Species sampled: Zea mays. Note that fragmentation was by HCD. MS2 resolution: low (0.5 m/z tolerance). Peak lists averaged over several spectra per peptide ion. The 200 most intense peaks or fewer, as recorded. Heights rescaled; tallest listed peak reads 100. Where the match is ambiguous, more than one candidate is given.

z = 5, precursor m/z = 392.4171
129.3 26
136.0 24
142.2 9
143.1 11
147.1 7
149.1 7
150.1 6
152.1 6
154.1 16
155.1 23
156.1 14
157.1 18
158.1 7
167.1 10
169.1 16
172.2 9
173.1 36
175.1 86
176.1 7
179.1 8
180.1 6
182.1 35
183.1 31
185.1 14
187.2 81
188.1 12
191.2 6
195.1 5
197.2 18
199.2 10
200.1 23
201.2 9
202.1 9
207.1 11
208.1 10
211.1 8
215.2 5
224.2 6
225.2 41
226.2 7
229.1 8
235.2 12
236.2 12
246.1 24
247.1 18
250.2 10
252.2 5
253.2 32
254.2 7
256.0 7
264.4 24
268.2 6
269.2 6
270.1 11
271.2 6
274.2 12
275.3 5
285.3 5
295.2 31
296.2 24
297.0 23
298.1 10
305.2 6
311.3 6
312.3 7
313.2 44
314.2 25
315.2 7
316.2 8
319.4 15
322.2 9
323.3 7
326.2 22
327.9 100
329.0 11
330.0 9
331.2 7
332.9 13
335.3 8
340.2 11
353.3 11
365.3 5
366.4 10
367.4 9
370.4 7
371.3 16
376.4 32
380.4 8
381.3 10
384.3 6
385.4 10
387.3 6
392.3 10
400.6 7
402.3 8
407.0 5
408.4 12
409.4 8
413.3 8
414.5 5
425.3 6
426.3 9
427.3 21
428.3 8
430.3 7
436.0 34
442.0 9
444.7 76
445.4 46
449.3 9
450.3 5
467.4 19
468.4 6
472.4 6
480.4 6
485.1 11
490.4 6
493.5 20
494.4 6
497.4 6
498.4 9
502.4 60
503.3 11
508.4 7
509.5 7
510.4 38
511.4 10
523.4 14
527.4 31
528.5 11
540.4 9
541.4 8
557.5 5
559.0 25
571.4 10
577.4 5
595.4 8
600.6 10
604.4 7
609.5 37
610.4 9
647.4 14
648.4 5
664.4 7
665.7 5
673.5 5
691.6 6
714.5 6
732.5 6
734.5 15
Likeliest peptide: QALIDSITLDHSHPVRR
Reliability: confident, 99%
Competing matches: none found
Calculated mass: 1957.0494 Da
Intensity explained: 25%
Backbone bonds with an ion: 11 of 16
Identified fragments: 175.1 [y1], 430.3 [y3], 527.4 [y4], 664.4 [y5], 376.4 [y6 2+], 502.4 [y8 2+], 559.0 [y9 2+], 609.5 [y10 2+], 200.1 [b2], 313.2 [b3], 426.3 [b4], 182.1 [b2-H2O], 295.2 [b3-H2O], 172.2 [a2], 444.7 [y11 3+ or y7 2+], 510.4 [b14 3+ or y4-NH3], 528.5 [y4 iso1]